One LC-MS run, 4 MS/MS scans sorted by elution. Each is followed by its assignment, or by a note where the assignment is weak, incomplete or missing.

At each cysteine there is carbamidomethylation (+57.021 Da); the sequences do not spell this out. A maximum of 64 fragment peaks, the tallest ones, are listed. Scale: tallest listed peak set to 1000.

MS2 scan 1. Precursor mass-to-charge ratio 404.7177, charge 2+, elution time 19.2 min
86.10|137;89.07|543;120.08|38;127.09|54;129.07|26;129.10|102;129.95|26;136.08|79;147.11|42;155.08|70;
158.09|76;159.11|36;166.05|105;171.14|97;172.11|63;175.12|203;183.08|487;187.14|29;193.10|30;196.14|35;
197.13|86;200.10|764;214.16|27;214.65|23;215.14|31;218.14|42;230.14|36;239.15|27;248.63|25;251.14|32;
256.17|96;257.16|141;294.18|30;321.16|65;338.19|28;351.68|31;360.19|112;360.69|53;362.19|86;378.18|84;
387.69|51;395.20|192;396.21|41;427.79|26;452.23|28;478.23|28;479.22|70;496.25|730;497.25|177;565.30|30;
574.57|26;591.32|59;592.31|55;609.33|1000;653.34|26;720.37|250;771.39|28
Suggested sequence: AQITGYR (85%)
Interpreted peaks:
86.10|137 (immonium L/I);89.07|543 (none);120.08|38 (none);127.09|54 (none);129.07|26 (none);129.10|102 (none);129.95|26 (none);136.08|79 (immonium Y);147.11|42 (none);155.08|70 (none);
158.09|76 (y1-NH3);159.11|36 (none);166.05|105 (none);171.14|97 (none);172.11|63 (a2);175.12|203 (y1);183.08|487 (b2-NH3);187.14|29 (none);193.10|30 (none);196.14|35 (none);
197.13|86 (none);200.10|764 (b2);214.16|27 (none);214.65|23 (none);215.14|31 (none);218.14|42 (none);230.14|36 (none);239.15|27 (none);248.63|25 (y4²⁺);251.14|32 (none);
256.17|96 (none);257.16|141 (none);294.18|30 (none);321.16|65 (y2-NH3);338.19|28 (none);351.68|31 (none);360.19|112 (y6-H2O²⁺);360.69|53 (y6-NH3²⁺);362.19|86 (none);378.18|84 (y3-NH3);
387.69|51 (none);395.20|192 (y3);396.21|41 (none);427.79|26 (none);452.23|28 (none);478.23|28 (y4-H2O);479.22|70 (y4-NH3);496.25|730 (y4);497.25|177 (none);565.30|30 (none);
574.57|26 (none);591.32|59 (y5-H2O);592.31|55 (none);609.33|1000 (y5);653.34|26 (none);720.37|250 (y6-NH3);771.39|28 (none)

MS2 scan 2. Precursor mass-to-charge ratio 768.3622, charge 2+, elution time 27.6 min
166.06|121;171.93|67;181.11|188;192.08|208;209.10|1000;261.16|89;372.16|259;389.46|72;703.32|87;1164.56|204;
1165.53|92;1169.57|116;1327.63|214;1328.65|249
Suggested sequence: AHYGGFTVQNEANK (60%)
Interpreted peaks:
166.06|121 (none);171.93|67 (none);181.11|188 (a2);192.08|208 (none);209.10|1000 (b2);261.16|89 (y2);372.16|259 (b3);389.46|72 (none);703.32|87 (none);1164.56|204 (y11);
1165.53|92 (none);1169.57|116 (none);1327.63|214 (y12);1328.65|249 (none)

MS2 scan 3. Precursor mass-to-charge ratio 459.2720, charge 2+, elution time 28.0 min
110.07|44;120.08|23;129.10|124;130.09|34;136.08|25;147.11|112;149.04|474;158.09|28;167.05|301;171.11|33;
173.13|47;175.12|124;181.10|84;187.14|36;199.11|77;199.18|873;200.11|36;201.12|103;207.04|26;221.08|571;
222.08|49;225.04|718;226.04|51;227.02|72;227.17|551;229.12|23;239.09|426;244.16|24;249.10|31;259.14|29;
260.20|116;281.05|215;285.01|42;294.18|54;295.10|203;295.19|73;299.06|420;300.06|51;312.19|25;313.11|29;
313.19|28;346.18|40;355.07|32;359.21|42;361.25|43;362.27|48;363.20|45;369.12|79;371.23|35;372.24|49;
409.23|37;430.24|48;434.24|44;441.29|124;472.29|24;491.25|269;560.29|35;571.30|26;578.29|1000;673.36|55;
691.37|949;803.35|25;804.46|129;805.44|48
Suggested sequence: no confident match

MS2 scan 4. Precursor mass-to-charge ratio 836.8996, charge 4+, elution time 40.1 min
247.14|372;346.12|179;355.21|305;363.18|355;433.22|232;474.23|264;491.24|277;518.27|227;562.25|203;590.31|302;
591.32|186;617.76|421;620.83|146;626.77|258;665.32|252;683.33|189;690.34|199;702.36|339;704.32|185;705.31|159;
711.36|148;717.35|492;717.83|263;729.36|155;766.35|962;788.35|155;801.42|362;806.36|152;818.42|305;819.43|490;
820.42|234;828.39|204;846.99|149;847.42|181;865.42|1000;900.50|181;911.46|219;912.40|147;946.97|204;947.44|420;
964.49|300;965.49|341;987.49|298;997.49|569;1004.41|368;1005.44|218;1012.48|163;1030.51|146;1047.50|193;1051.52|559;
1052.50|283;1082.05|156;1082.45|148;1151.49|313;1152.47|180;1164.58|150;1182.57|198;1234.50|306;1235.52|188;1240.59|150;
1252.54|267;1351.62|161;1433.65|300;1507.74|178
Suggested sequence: SEETKENEGFTVTAEGKGQGTLSVVTM[+15.9949]YHAK (99%)
Interpreted peaks:
247.14|372 (none);346.12|179 (b3);355.21|305 (y3);363.18|355 (none);433.22|232 (y7²⁺);474.23|264 (y8-NH3²⁺);491.24|277 (none);518.27|227 (y4);562.25|203 (none);590.31|302 (none);
591.32|186 (none);617.76|421 (b11-H2O²⁺);620.83|146 (none);626.77|258 (b11²⁺);665.32|252 (y5);683.33|189 (none);690.34|199 (none);702.36|339 (y6-CH4SO);704.32|185 (b6);705.31|159 (none);
711.36|148 (none);717.35|492 (y13-NH3²⁺);717.83|263 (b13-H2O²⁺);729.36|155 (none);766.35|962 (y6);788.35|155 (none);801.42|362 (y7-CH4SO);806.36|152 (none);818.42|305 (y15²⁺);819.43|490 (none);
820.42|234 (none);828.39|204 (none);846.99|149 (none);847.42|181 (y7-H2O);865.42|1000 (y7);900.50|181 (none);911.46|219 (y17²⁺);912.40|147 (none);946.97|204 (y18²⁺);947.44|420 (none);
964.49|300 (y8);965.49|341 (y8 13C);987.49|298 (none);997.49|569 (y19²⁺);1004.41|368 (b9);1005.44|218 (none);1012.48|163 (none);1030.51|146 (none);1047.50|193 (none);1051.52|559 (y9);
1052.50|283 (none);1082.05|156 (none);1082.45|148 (none);1151.49|313 (b10);1152.47|180 (none);1164.58|150 (none);1182.57|198 (b23-NH3²⁺);1234.50|306 (b11-H2O);1235.52|188 (b11-NH3);1240.59|150 (b24²⁺);
1252.54|267 (b11);1351.62|161 (b12);1433.65|300 (none);1507.74|178 (y14)

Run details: organism=Homo sapiens. The sample: material: cord blood plasma. Proteolysis: trypsin. Instrument: Orbitrap Fusion Lumos (fragmentation by HCD).